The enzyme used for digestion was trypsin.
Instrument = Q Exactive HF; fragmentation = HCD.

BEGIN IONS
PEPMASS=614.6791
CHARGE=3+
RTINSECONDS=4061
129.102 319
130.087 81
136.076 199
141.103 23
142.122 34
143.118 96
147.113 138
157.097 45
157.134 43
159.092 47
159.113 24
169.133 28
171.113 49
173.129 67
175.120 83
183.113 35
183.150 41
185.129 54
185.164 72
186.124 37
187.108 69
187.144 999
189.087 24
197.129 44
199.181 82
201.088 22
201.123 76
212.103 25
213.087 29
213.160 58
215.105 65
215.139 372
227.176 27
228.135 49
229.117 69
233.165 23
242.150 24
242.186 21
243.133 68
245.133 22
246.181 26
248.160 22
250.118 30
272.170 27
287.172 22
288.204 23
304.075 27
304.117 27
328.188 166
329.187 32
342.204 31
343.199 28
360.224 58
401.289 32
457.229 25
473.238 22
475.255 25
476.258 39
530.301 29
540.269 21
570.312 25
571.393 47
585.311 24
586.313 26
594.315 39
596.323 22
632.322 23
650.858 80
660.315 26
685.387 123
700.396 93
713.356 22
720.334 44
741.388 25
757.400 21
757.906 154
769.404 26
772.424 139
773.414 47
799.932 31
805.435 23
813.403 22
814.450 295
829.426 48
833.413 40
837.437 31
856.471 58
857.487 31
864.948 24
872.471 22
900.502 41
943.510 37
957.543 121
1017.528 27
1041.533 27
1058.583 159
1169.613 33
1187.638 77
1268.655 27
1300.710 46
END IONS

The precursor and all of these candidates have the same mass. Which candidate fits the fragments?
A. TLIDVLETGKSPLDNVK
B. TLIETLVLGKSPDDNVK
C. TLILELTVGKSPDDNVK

The answer is A.

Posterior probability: 0.99
Fragment annotation: 129.102 y1-H2O; 130.087 y1-NH3; 147.113 y1; 185.164 int VL-CO; 186.124 int GK; 187.108 int DV-CO; 187.144 a2; 197.129 b2-H2O; 199.181 int LI-CO; 201.123 int ID-CO; 213.160 int VL; 215.105 int DV; 215.139 b2; 227.176 int LI; 229.117 int ID; 243.133 int LE; 246.181 y2; 287.172 int TGK; 328.188 int IDV; 342.204 int LID; 343.199 y6^2; 360.224 y3; 457.229 int DVLE; 475.255 y4; 570.312 b11-H2O^2; 585.311 y11-H2O^2; 594.315 y11^2; 650.858 y12^2; 685.387 y6; 700.396 y13^2; 757.906 y14^2; 772.424 y7; 805.435 y15-H2O^2; 814.450 y15^2; 957.543 y9; 1058.583 y10; 1169.613 y11-H2O; 1187.638 y11; 1300.710 y12